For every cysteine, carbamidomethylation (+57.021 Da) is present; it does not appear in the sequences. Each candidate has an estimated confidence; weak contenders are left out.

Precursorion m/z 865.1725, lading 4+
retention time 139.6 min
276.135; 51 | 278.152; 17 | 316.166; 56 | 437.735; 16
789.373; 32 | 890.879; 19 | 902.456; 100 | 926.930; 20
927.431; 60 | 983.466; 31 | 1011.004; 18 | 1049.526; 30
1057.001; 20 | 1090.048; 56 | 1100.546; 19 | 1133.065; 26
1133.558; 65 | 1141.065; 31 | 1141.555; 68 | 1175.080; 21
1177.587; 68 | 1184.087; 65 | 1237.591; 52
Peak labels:
278.152 y2 +MK
1100.546 y9
1237.591 y10 +H
926.930 y17 2+
983.466 y18 2+ +I
1057.001 y19 2+ +F
1141.065 y21 2+ +PA
789.373 b6
902.456 b7 +L
1049.526 b8 +F
1177.587 b9 +Q
276.135 internal-FQ
316.166 internal-PAF
Best candidate: FRCPEVLFQPAFIGMEGAGIHETTYQSIMK (90%)
Mods: only the fixed ones | Calculated monoisotopic mass: 3456.6669 Da | Share of listed intensity explained: 56% | From protein: Actin (act-5, O45815) | Organism: Caenorhabditis elegans | Observed mass: 3456.661 Da | Order taken from the database: F1-V6, P10-A11, G14-I20, E22-I28, M29-K30

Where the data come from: Sample: Caenorhabditis elegans. Experimental condition: material: whole animals, neuronal proteins labelled by TurboID; genotype: pan-neuronal pkc-1(A160E) gain of function; pan-neuronal TurboID; time: young adult; extract: streptavidin-enriched proteins, total peptides. The protease used was trypsin. Fragmentation: HCD; instrument: Q Exactive HF.